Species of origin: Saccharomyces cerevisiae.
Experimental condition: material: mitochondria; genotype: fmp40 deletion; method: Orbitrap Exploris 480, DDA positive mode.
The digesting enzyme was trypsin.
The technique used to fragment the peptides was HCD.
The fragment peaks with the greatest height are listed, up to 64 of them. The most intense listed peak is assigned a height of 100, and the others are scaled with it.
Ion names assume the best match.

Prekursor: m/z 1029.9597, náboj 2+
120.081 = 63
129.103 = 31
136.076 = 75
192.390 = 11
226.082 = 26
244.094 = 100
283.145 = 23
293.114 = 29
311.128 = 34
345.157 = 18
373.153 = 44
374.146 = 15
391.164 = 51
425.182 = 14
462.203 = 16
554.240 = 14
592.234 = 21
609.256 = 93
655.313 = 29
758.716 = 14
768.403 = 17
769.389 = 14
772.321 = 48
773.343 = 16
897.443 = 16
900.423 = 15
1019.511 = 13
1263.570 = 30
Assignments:
244.094 b2+
609.256 y5+
136.076 immonium Y
120.081 immonium F
391.164 b3+
772.321 y6+
373.153 b3-H2O+
311.128 y2+
1263.570 y10+
293.114 y2-H2O+
226.082 b2-H2O+
592.234 y5-NH3+
462.203 int(YPSN)
900.423 y7+
554.240 b4+
Best hit: ENFYELTDFKYPSNYE [0.90]
PTMs: none | Formula: C96H127N19O32 | Precursor mass error: +7.5 ppm | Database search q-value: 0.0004 | Source protein: Delta-1-pyrroline-5-carboxylate dehydrogenase, mitochondrial (PUT2, P07275) | Protein positions: 560-575 | Taxon: Saccharomyces cerevisiae | Measured neutral mass: 2057.905 Da | Order taken from the database: E1-N2, E5-L6, T7-F9, P12-N14, Y15-E16